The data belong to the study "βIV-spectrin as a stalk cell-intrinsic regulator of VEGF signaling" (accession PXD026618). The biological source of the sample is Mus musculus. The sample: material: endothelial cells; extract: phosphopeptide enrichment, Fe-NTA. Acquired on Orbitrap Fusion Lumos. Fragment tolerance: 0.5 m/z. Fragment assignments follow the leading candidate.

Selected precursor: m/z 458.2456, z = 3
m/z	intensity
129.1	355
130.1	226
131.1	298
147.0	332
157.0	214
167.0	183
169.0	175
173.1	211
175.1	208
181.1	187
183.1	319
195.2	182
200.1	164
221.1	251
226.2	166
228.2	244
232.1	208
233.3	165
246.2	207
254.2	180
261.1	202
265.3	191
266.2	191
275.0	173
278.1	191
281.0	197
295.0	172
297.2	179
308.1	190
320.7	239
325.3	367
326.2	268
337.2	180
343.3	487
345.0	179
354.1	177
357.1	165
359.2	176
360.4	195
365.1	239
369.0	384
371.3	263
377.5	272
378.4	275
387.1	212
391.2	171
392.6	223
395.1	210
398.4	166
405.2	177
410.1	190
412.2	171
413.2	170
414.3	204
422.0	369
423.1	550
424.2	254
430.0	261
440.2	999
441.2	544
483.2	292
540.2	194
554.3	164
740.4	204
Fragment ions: 129.1 y1-H2O, 147.0 y1, 200.1 a2, 228.2 b2 or y2-H2O, 246.2 y2, 297.2 a3, 325.3 b3 or y3-H2O, 343.3 y3, 412.2 y4-H3PO4, 422.0 b4, 483.2 y5-H3PO4
Hits:
- KVPPIDAAAS[+79.9663]PVK (prob. 99%)
Precursor mass error: -1.0 ppm | Protein match: E3 ubiquitin-protein ligase RNF213 (Rnf213, E9Q555) | Position in protein: 243-255 | Residues the ladder does not order: K1-P4, I5-S10